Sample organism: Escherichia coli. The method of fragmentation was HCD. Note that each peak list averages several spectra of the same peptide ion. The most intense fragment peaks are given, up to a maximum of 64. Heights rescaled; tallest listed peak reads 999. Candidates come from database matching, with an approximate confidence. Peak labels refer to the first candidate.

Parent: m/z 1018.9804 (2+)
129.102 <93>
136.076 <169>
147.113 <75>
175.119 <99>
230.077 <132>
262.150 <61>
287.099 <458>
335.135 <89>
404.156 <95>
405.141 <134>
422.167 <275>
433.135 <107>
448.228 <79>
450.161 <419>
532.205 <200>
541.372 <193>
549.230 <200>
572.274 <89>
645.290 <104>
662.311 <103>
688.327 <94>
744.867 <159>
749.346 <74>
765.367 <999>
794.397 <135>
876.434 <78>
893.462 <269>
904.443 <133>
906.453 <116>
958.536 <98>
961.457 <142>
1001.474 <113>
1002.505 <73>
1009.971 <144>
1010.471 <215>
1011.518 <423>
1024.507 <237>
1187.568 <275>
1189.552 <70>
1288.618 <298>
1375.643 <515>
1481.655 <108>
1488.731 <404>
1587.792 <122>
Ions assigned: [(136.076, "immonium Y"), (175.119, "y1"), (230.077, "b2"), (262.150, "y2"), (287.099, "b3"), (335.135, "internal NGY"), (422.167, "a4"), (433.135, "b4-NH3"), (448.228, "y3"), (450.161, "b4"), (532.205, "b5-NH3"), (549.230, "b5"), (645.290, "b6-NH3"), (662.311, "b6"), (688.327, "y11(2+)"), (744.867, "y12(2+)"), (749.346, "b7"), (765.367, "y6"), (794.397, "y13(2+)"), (876.434, "y7-NH3"), (893.462, "y7"), (904.443, "y15(2+)"), (961.457, "y16(2+)"), (1009.971, "precursor-H2O(2+)"), (1010.471, "precursor-NH3(2+)"), (1024.507, "y8"), (1187.568, "y9"), (1288.618, "y10"), (1375.643, "y11"), (1488.731, "y12"), (1587.792, "y13")]
Best hit: DNGYVLSTYMKPGYWSR (99%)
Modifications: none
Molecular formula: C93H133N23O27S
Backbone bonds with an ion: 14 of 16
Stretches of unproven order: P12-Y14